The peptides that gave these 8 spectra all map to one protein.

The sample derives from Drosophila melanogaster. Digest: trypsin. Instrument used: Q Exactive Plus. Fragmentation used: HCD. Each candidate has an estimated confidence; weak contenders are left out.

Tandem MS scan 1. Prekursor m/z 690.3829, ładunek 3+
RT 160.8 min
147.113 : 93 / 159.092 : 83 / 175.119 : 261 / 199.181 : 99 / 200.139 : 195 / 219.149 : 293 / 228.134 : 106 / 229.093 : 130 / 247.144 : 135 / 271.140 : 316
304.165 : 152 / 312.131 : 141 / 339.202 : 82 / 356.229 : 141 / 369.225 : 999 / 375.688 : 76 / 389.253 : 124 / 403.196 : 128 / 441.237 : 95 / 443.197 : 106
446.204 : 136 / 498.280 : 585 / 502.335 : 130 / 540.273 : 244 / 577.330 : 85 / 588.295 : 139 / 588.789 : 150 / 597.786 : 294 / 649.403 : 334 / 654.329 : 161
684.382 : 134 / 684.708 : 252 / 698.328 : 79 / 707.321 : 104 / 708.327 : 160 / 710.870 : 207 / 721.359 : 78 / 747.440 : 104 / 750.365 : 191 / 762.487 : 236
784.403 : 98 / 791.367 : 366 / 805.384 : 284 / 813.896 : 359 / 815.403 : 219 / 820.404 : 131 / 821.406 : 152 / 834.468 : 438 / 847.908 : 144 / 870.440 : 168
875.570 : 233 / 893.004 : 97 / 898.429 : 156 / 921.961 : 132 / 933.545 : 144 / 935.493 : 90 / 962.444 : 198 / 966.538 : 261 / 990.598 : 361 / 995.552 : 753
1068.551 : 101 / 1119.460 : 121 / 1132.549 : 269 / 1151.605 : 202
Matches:
1) HFRPPDSNKDLLFILTR 99%
Assignments: 498.280 [internal FRPP], 990.598 [y8], 649.403 [y5], 597.786 [b10++], 966.538 [y16++], 175.119 [y1], 684.708 [p-NH3+++], 540.273 [b9++], 762.487 [y6], 875.570 [y7], 710.870 [b12++], 750.365 [b6], 654.329 [b11++], 684.382 [p-H2O+++], 502.335 [y4], 389.253 [y3], 784.403 [b13++], 893.004 [y15++], 441.237 [b3], 375.688 [b6++]

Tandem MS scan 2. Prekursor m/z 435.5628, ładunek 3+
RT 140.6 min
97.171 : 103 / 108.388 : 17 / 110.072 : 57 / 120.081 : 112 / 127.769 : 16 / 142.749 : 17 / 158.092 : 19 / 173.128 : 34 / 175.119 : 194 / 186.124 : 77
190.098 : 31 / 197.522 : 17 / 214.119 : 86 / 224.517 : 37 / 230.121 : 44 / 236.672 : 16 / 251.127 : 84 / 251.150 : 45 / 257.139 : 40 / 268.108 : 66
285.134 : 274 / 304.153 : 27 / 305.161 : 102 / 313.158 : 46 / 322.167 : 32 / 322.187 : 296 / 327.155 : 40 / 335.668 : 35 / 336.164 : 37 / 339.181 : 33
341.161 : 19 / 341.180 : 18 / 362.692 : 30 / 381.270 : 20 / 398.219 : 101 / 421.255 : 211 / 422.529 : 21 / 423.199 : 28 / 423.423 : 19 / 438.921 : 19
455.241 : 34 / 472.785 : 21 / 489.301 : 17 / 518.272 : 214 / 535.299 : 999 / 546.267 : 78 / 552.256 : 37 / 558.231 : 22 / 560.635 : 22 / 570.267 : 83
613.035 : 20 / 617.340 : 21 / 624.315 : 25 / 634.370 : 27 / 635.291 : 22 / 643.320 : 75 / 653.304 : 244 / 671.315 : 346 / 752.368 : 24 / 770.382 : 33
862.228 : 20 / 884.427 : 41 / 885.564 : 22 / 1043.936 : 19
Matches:
1) FHLGDTVNVFR 99%
Assignments: 535.299 [y4], 671.315 [b6], 322.187 [y2], 285.134 [b2], 653.304 [b6-H2O], 518.272 [y4-NH3], 421.255 [y3], 175.119 [y1], 120.081 [imm. F], 305.161 [y2-NH3], 398.219 [b3], 214.119 [internal VN], 570.267 [b5], 186.124 [internal VN-CO], 643.320 [a6], 110.072 [imm. H], 251.150 [internal HL], 884.427 [b8], 327.155 [b6-H2O++], 257.139 [a2], 336.164 [b6++], 552.256 [b5-H2O], 455.241 [b4], 770.382 [b7], 423.199 [internal HLGD], 634.370 [y5], 752.368 [b7-H2O], 617.340 [y5-NH3], 158.092 [y1-NH3]

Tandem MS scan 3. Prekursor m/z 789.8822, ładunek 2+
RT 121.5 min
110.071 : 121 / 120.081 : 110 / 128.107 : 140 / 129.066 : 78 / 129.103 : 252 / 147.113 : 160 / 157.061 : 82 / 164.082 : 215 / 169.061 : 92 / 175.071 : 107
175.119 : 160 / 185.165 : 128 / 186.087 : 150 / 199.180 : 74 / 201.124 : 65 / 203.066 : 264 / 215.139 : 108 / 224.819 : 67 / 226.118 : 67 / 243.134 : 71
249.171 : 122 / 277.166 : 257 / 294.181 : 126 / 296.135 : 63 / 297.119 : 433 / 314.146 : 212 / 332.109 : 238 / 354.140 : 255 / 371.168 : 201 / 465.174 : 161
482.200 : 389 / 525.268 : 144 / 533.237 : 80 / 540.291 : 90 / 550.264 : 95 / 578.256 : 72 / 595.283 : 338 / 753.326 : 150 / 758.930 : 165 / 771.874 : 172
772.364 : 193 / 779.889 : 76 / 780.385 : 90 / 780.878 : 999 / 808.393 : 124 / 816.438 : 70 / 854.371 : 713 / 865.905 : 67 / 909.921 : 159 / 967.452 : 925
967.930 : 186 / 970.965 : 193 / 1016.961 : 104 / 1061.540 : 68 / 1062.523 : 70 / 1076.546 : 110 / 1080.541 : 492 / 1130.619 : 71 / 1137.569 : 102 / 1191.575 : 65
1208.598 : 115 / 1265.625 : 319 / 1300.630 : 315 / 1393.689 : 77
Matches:
1) QGQGQIITC[Nethylmaleimide]SGSFK 99%
Assignments: 780.878 [p-H2O++], 967.452 [y8], 854.371 [y7], 1080.541 [y9], 297.119 [b3-NH3], 482.200 [b5-NH3], 595.283 [b6-NH3], 1265.625 [y11], 354.140 [b4-NH3], 129.103 [y1-H2O], 314.146 [b3], 371.168 [b4], 147.113 [y1], 753.326 [y6], 186.087 [b2], 525.268 [y5], 294.181 [y2], 1208.598 [y10], 120.081 [imm. F], 215.139 [internal IT], 169.061 [b2-NH3], 1393.689 [y12], 1062.523 [y9-H2O], 1191.575 [y10-NH3], 296.135 [b3-H2O]
Likely co-fragmented peptide: SDEVDGEEDEEWKYIHEVR/3 at m/z 788.68, with 175.119 [y1], 203.066 [b2], 332.109 [b3], 540.291 [y4], 816.438 [y6], 1130.619 [y8]

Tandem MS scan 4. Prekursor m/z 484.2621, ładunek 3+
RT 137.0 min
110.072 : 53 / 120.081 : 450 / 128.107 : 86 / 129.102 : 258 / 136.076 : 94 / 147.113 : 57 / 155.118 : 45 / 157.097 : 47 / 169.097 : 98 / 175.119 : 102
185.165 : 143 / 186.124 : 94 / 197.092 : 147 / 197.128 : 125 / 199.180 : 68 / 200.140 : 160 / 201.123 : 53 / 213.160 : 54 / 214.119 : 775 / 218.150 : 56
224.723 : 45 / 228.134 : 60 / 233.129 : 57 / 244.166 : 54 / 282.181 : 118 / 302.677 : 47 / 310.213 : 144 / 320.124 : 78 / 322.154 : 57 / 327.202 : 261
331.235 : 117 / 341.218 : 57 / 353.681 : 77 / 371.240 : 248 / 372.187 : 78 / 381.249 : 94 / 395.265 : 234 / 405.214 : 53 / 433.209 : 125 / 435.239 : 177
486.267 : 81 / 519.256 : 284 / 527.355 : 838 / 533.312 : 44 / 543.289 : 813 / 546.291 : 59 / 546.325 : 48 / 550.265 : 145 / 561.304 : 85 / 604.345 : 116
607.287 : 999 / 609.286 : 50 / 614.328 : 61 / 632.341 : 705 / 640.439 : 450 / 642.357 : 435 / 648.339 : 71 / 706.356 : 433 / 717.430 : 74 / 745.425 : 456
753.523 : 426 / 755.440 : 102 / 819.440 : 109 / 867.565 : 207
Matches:
1) AKGDFILVGDLM[Oxidation]R 99%
Assignments: 607.287 [y5], 543.289 [y5-CH4SO], 632.341 [b6], 745.425 [b7], 120.081 [b3-H2O++], 642.357 [y6-CH4SO], 706.356 [y6], 519.256 [b5], 371.240 [y3-CH4SO], 435.239 [y3], 200.140 [b2], 550.265 [y4], 433.209 [internal GDFI], 604.345 [a6], 819.440 [y7], 755.440 [y7-CH4SO], 175.119 [y1], 486.267 [y4-CH4SO], 372.187 [b4], 320.124 [internal GDF], 353.681 [y6++], 717.430 [a7], 614.328 [b6-H2O], 322.154 [y2]

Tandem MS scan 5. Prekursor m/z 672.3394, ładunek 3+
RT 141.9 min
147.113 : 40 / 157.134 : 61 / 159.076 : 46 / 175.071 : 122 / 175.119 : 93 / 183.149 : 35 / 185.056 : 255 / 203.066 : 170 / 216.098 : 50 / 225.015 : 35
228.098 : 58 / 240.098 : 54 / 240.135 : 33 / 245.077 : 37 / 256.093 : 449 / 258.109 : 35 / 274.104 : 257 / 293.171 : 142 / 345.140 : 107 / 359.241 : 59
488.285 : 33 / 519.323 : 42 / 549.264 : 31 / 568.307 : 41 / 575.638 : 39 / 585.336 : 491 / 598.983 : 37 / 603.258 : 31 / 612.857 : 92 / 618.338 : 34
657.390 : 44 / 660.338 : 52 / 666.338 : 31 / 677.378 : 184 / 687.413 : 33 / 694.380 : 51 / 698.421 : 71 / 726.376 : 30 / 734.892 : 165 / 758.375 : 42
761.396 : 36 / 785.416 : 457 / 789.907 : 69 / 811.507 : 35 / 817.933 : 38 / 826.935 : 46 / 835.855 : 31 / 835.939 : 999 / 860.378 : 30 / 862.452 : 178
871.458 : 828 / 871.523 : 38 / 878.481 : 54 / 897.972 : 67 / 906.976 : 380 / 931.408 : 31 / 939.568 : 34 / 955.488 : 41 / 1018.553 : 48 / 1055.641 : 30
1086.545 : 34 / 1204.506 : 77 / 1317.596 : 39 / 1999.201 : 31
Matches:
1) DSAATTDEERQLLPELAR 99%
Assignments: 835.939 [y14++], 871.458 [y15++], 585.336 [y5], 785.416 [y13++], 256.093 [b3-H2O], 906.976 [y16++], 274.104 [b3], 185.056 [b2-H2O], 677.378 [y11++], 862.452 [y15-H2O++], 203.066 [b2], 734.892 [y12++], 293.171 [y5++], 175.071 [a2], 345.140 [b4], 175.119 [y1], 612.857 [y10++], 1204.506 [b11], 698.421 [y6], 897.972 [y16-H2O++], 359.241 [y3], 826.935 [y14-H2O++], 159.076 [internal SA], 568.307 [y5-NH3], 1317.596 [b12], 245.077 [internal DE], 811.507 [y7], 939.568 [y8], 488.285 [y4], 666.338 [p-H2O+++], 726.376 [y12-NH3++]

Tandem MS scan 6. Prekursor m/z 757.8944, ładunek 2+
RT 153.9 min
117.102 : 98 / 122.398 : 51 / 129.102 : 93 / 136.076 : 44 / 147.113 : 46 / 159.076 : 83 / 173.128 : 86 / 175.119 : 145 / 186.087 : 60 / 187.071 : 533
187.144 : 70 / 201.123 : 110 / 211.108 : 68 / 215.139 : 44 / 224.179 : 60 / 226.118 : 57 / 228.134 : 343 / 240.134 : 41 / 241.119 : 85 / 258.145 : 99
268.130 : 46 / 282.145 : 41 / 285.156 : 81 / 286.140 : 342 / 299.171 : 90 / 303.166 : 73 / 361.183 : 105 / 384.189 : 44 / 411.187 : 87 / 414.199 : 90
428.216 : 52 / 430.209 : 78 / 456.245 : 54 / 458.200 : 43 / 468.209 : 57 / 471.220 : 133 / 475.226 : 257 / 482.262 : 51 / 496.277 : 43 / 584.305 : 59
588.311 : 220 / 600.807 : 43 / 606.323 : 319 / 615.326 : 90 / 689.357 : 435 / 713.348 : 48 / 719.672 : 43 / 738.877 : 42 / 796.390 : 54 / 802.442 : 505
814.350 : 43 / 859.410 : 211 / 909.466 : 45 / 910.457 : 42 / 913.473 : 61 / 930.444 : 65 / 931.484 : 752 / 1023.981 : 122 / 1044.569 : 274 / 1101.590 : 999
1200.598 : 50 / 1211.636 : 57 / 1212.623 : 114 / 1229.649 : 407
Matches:
1) DAVQGLELTLNGER 99%
Assignments: 1101.590 [y10], 931.484 [y8], 187.071 [b2], 802.442 [y7], 689.357 [y6], 1229.649 [y11], 228.134 [internal VQ], 286.140 [b3], 606.323 [y11-H2O++], 1044.569 [y9], 475.226 [y4], 588.311 [y5], 175.119 [y1], 471.220 [b5], 1212.623 [y11-NH3], 361.183 [y3], 258.145 [a3], 615.326 [y11++], 299.171 [internal AVQ], 414.199 [b4], 159.076 [a2], 285.156 [internal VQG], 187.144 [internal LT-CO], 913.473 [y8-H2O], 186.087 [internal QG], 584.305 [b6], 1211.636 [b12], 428.216 [internal QGLE], 713.348 [b7], 268.130 [b3-H2O], 909.466 [b9-H2O], 215.139 [internal LT], 458.200 [y4-NH3], 910.457 [b9-NH3]

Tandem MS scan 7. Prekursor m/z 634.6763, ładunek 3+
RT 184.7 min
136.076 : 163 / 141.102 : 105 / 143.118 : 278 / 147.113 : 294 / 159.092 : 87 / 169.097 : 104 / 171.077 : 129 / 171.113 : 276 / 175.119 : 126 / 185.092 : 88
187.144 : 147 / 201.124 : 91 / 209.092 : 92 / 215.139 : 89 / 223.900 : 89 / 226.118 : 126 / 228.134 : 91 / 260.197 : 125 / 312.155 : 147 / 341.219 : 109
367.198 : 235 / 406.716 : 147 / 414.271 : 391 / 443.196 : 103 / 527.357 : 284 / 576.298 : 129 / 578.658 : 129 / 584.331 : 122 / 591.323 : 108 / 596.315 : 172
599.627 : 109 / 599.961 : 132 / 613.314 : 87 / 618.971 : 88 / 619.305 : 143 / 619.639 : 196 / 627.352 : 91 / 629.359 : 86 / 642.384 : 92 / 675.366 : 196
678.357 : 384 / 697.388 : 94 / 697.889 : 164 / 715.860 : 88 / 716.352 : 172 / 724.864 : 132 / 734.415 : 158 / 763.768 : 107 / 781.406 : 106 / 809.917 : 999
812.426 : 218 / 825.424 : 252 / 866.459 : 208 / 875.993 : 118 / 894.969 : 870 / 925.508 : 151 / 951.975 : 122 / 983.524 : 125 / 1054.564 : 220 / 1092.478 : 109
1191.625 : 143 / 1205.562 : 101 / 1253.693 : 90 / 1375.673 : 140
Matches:
1) IGIGIQEHAC[Nethylmaleimide]IDLPGIK 99%
Assignments: 809.917 [y14++], 894.969 [y16++], 414.271 [y4], 147.113 [y1], 527.357 [y5], 143.118 [a2], 171.113 [b2], 1054.564 [y9], 866.459 [y15++], 596.315 [y10++], 716.352 [y12-NH3++], 1191.625 [y10], 1375.673 [b12], 724.864 [y12++], 983.524 [y8], 260.197 [y2], 341.219 [b4], 781.406 [y13++], 642.384 [y6], 228.134 [internal GIG], 715.860 [y12-H2O++]
Likely co-fragmented peptide: KNPLKAEPSVTIDVLLHVSEAAAK/4 at m/z 633.36, with 576.298 [y6], 675.366 [y7], 812.426 [y8], 925.508 [y9]

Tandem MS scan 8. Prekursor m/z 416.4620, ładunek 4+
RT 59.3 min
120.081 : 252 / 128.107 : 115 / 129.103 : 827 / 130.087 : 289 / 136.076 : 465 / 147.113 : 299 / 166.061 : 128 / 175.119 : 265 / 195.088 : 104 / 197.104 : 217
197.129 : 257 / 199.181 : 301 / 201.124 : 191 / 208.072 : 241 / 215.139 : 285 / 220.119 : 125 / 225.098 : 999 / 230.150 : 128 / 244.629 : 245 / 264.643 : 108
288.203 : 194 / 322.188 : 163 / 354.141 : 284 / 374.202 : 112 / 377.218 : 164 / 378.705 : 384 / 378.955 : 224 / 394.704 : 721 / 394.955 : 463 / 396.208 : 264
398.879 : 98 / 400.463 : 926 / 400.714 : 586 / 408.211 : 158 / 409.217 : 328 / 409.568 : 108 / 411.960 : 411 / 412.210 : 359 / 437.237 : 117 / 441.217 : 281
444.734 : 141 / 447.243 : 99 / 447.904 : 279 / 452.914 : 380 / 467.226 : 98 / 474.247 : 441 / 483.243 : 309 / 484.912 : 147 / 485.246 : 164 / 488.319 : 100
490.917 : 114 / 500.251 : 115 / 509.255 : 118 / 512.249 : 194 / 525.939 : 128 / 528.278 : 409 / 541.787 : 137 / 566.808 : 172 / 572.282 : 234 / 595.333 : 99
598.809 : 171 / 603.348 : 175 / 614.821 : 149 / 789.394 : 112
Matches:
1) SHEINLRDKEFM[Oxidation]K 99%
Assignments: 225.098 [b2], 400.463 [p-CH4SO++++], 129.103 [y1-H2O], 394.704 [y12++++], 400.714 [p-CH4SO++++ isotope], 394.955 [y12++++ isotope], 411.960 [p-H2O++++], 412.210 [p-NH3++++], 483.243 [b8++], 147.113 [y1], 130.087 [y1-NH3], 354.141 [b3], 441.217 [y3], 120.081 [imm. F], 197.104 [a2], 566.808 [y9-CH4SO++], 598.809 [y9++], 377.218 [y3-CH4SO], 485.246 [y7++], 408.211 [b10+++], 541.787 [y8++], 230.150 [y2-CH4SO], 525.939 [y12+++], 437.237 [y10+++], 467.226 [b4]

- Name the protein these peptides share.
  DNA damage-binding protein 1 (pic, Q9XYZ5).

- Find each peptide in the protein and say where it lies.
  HFRPPDSNKDLLFILTR (66-82), SHEINLRDKEFMK (192-204), QGQGQIITCSGSFK (368-381), IGIGIQEHACIDLPGIK (390-406), AKGDFILVGDLMR (917-929), DSAATTDEERQLLPELAR (981-998), FHLGDTVNVFR (999-1009), DAVQGLELTLNGER (1108-1121).

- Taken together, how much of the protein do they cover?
  117 of its 1140 residues (10%).